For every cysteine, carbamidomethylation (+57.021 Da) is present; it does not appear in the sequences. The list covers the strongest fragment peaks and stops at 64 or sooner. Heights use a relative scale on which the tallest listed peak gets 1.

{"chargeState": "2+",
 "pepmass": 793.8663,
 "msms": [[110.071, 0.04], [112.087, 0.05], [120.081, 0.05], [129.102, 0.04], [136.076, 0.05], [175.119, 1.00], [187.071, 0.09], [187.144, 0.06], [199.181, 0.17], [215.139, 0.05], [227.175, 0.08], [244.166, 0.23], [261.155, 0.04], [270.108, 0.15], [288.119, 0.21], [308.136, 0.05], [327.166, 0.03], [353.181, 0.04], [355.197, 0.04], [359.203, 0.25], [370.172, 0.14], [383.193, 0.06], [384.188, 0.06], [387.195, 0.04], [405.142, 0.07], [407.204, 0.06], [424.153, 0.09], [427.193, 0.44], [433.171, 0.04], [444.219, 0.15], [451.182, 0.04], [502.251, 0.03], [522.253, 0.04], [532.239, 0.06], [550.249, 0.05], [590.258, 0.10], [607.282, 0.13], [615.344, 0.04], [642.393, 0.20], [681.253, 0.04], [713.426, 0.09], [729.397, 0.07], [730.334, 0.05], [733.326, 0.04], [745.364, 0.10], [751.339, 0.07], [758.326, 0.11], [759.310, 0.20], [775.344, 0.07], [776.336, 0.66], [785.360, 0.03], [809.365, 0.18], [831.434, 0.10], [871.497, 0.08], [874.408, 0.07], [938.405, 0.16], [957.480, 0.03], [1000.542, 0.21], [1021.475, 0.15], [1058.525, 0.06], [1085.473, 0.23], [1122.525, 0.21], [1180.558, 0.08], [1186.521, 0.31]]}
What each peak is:
  175.119 y1 +R
  359.203 y3 +PS
  809.365 y7
  938.405 y8 +E
  1085.473 y9 +F
  1186.521 y10 +T
  187.071 b2 +GE
  288.119 b3 +T
  502.251 b5 +IT
  745.364 y7-CH4SO
  874.408 y8-CH4SO
  1021.475 y9-CH4SO
  1122.525 y10-CH4SO
  270.108 b3-H2O
  383.193 b4-H2O
  112.087 immonium R-NH3
  120.081 immonium F
Top candidate: GETITFEGM[Oxidation]M[Oxidation]VPSR
Match confidence: 0.99
Theoretical neutral mass: 1585.7116 Da | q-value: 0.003 | Measured neutral mass: 1585.718 Da

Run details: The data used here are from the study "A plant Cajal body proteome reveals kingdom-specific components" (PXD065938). Organism(s): Nicotiana benthamiana. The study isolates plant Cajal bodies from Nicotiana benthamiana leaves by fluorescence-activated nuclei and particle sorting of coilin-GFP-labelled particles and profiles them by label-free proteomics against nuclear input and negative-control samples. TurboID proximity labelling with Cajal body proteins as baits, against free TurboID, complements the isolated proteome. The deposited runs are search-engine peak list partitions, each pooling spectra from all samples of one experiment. Experimental condition: material: leaf nuclear fractions and isolated Cajal bodies; extract: fluorescence-activated sorted nuclei and particles, crosslink reversed; method: label-free, Orbitrap Exploris 480, top20 HCD; pooled peak list. Digestion of the proteins employed trypsin. These are deconvoluted peaks, so an ion of higher charge, the precursor included, can appear at its 1+ m/z.